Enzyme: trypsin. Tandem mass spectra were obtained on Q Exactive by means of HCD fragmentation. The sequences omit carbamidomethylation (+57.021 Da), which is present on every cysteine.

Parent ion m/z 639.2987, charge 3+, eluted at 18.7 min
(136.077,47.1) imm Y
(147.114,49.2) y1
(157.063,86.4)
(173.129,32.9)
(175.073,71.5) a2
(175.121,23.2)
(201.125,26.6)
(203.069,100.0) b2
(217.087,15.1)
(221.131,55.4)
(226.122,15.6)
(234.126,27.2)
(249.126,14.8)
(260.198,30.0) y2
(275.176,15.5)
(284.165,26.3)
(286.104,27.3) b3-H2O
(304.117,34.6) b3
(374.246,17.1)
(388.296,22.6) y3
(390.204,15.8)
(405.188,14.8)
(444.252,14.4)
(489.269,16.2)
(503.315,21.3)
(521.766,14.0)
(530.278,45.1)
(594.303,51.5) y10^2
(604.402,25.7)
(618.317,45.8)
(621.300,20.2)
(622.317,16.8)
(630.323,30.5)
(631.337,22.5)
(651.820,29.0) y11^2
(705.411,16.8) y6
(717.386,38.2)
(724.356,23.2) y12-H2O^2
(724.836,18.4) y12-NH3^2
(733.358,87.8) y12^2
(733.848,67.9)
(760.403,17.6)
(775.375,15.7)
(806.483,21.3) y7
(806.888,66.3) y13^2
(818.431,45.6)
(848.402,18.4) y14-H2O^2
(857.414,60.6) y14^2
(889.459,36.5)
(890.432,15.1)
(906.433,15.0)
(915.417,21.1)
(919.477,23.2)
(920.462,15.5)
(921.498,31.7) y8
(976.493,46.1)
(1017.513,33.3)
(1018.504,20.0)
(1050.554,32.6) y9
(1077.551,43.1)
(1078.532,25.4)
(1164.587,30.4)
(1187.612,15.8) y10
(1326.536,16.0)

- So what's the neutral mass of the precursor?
  From (m/z − 1.00728) × 3 we get 1914.874 Da.

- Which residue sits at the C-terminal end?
  Residue: lysine (K).

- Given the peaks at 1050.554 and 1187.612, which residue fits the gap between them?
  Peak-to-peak difference 137.058; matches histidine (H), residue mass 137.059.

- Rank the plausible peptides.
  SDTFYDHEDTTTDKLK
Confidence: near certain, 99%

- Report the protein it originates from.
  Dystroglycan 1 (DAG1, Q14118), residues 520 to 535.

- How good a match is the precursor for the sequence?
  m/z calculated: 639.2900. Resulting error: +13.5 ppm.

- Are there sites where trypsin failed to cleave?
  1 missed: after K14.